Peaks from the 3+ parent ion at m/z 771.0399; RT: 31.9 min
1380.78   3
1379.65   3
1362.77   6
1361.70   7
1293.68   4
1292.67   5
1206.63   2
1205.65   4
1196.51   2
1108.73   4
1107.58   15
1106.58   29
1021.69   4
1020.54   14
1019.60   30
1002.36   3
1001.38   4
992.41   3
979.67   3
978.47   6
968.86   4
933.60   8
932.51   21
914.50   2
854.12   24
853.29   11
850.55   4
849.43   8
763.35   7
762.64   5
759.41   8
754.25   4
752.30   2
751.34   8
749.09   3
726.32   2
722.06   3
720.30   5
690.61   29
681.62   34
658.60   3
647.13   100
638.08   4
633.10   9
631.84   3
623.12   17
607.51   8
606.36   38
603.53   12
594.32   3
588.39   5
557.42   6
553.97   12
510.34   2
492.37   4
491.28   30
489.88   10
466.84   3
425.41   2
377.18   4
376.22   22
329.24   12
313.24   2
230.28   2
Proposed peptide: (tmt)-VPMYEEQWSYYDDK(tmt)
ID confidence: confident, 99%
Modified residues: a TMT 6/10/11-plex tag on the N-terminus and a TMT 6/10/11-plex tag on K14; Calculated mass: 2310.0920 Da; Share of listed intensity explained: 82%; Cleavages seen: 11 of 13; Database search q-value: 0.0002; Observed mass: 2310.098 Da; Residues the ladder does not order: P2-M3
Annotation:
329.24  b1
376.22  y1
377.18  y1+i
466.84  y5²⁺
489.88  b6²⁺
491.28  y2
492.37  y2+i
510.34  y6²⁺
553.97  b7²⁺
557.42  b3
588.39  y3-H2O
594.32  y7-H2O²⁺
603.53  y7²⁺
606.36  y3
607.51  y3+i
647.13  b8²⁺
681.62  b9-H2O²⁺
690.61  b9²⁺
720.30  b4
751.34  y4-H2O
752.30  y4-H2O+i
849.43  b5
850.55  b5+i
853.29  b11²⁺
914.50  y5-H2O
932.51  y5
933.60  y5+i
978.47  b6
979.67  b6+i
1019.60  y6
1020.54  y6+i
1106.58  b7
1107.58  b7+i
1205.65  y7
1206.63  y7+i
1292.67  b8
1293.68  b8+i
1361.70  b9-H2O
1362.77  b9-H2O+i
1379.65  b9
1380.78  b9+i

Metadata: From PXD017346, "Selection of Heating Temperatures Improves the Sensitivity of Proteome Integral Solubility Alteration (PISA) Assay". Biological source: Homo sapiens. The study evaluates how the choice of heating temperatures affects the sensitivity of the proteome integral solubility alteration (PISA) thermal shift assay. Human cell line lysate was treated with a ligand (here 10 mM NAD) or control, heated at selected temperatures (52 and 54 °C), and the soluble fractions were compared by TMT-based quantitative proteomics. Recorded for this sample: material: cell line lysate. The peptides come from proteins digested with trypsin. How were the spectra acquired? On Orbitrap Fusion, using CID. The fragment scans are low resolution (about ±0.5 m/z).